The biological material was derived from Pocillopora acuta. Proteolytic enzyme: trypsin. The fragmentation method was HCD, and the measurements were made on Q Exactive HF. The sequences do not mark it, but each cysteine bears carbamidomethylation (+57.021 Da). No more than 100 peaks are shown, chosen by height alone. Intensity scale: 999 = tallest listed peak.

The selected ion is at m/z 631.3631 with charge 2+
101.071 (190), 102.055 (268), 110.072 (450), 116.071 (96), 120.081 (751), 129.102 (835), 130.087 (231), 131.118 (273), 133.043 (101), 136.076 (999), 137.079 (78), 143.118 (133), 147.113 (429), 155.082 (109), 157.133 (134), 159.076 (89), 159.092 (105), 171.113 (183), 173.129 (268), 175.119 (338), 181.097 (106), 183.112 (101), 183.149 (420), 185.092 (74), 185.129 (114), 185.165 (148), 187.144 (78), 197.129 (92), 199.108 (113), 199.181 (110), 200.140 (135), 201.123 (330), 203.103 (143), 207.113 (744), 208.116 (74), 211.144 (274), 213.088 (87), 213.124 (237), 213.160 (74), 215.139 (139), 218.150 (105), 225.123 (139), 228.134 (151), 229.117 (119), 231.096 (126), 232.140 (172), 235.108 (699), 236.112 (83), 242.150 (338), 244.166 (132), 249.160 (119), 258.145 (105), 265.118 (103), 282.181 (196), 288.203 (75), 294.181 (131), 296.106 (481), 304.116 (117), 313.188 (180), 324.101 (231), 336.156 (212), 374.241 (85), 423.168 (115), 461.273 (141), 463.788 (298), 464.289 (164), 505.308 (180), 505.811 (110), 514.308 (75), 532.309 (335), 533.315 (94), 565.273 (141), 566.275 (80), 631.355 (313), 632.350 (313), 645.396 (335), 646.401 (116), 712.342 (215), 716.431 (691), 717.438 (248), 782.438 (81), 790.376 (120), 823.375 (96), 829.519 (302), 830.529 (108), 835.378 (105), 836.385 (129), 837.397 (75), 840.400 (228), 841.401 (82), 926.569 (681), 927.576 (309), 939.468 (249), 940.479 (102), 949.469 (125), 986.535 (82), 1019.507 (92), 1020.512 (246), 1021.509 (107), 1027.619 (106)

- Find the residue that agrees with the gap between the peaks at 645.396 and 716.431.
  The peaks are 71.035 apart, matching alanine (A) with residue mass 71.037.

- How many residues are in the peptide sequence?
  Length: 13 residues.

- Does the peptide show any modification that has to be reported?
  No, there is none to report.

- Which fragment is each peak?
  - 136.076: Imm-Y
- 129.102: y1-H2O
- 207.113: a2
- 235.108: b2
- 716.431: y8
- 926.569: y10
- 147.113: y1
- 645.396: y7
- 532.309: y6
- 927.576: y10 isotope
- 829.519: y9
- 463.788: y10^2
- 717.438: y8 isotope
- 130.087: y1-NH3
- 336.156: b3
- 282.181: int. PLA
- 505.308: y11-H2O^2
- 464.289: y10^2 isotope
- 228.134: int. AGV
- 461.273: y5
- 646.401: y7 isotope
- 505.811: y11-H2O^2 isotope
- 830.529: y9 isotope
- 1027.619: y11
- 258.145: y6-NH3^2
- 533.315: y6 isotope
- 374.241: y4
- 236.112: b2 isotope
- 137.079: Imm-Y isotope
- 514.308: y11^2
- 208.116: a2 isotope

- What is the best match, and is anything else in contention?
  AYTPLAIASAGVK
Posterior probability: 99%
Next best: -

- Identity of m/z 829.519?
  m/z 829.519: y9, the last 9 residues (LAIASAGVK), charge 1+.

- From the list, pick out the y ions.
  y1, y4, y5, y6, y7, y8, y9, y10 and y11.

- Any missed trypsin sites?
  No missed sites.